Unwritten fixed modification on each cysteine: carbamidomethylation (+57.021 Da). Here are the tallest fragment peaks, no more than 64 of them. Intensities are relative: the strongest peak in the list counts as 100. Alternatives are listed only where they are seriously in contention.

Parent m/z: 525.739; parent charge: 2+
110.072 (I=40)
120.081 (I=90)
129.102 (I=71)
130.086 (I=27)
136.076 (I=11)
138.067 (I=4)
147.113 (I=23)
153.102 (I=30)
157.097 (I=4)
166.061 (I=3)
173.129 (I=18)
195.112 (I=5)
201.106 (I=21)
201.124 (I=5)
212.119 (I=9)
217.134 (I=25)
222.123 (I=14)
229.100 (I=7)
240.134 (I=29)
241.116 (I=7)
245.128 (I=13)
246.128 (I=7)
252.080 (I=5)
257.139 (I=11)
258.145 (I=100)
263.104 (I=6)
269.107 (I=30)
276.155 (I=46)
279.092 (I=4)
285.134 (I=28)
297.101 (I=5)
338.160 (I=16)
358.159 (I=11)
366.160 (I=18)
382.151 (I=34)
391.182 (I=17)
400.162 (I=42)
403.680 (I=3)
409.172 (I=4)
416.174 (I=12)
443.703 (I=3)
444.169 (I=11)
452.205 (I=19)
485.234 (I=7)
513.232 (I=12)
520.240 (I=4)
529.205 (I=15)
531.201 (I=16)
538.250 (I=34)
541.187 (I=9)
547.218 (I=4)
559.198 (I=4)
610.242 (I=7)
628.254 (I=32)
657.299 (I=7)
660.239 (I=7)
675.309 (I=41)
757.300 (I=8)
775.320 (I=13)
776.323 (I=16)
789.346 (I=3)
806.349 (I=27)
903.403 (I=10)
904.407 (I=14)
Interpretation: FPMHFDEK [near certain]
Chemical formula: C49H67N11O13S
Calculated monoisotopic mass: 1049.4641 Da
Intensity explained: 77%
Bond coverage: 7 of 7
Source protein: ERO1-like protein beta (ERO1B, Q86YB8)
Residues: 353-360
Taxon: Homo sapiens
Neutral mass: 1049.463 Da
Order taken from the database: none
Marked peaks:
110.072: Imm-H
120.081: Imm-F
129.102: y1-H2O
130.086: y1-NH3
147.113: y1
201.106: internal-PM-CO
217.134: a2
229.100: internal-PM
245.128: b2
257.139: internal-HF-CO
258.145: y2-H2O
263.104: internal-FD
269.107: internal-MH
276.155: y2
285.134: internal-HF
338.160: y5²⁺
358.159: b3-H2O
366.160: internal-PMH
391.182: y3
400.162: internal-HFD
403.680: y6²⁺
416.174: internal-MHF
452.205: y7²⁺
485.234: a4
513.232: b4
520.240: y4-H2O
529.205: internal-HFDE
531.201: internal-MHFD
538.250: y4
628.254: internal-PMHFD
657.299: y5-H2O
675.309: y5
757.300: internal-PMHFDE
775.320: b6
806.349: y6
903.403: y7

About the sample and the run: Taxonomy: Homo sapiens. Spectra were acquired by HCD fragmentation.